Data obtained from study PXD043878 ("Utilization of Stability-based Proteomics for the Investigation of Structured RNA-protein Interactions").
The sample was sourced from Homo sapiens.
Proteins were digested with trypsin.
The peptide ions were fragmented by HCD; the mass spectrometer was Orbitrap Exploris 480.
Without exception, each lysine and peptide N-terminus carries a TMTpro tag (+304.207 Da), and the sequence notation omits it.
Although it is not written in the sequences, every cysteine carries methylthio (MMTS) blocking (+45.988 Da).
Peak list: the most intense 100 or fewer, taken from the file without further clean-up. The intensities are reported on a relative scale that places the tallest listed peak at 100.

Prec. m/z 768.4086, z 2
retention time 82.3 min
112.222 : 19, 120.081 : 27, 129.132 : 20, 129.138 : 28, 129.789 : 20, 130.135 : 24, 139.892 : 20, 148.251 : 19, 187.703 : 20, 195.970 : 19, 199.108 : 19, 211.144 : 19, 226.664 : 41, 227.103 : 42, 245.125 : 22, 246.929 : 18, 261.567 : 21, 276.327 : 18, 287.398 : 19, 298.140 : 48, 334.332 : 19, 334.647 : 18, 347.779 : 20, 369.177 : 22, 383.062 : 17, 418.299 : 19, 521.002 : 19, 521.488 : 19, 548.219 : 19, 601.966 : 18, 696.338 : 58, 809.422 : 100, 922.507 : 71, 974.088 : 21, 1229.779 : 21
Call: ICELLPEAAIN
Confidence in the match: 50%
Observed mass: 1534.803 Da
Peaks accounted for: 129.132 (reporter ion), 129.138 (reporter ion), 130.135 (reporter ion), 298.140 (int(PEA)), 369.177 (int(PEAA)), 418.299 (b1), 696.338 (b3), 809.422 (b4), 922.507 (b5)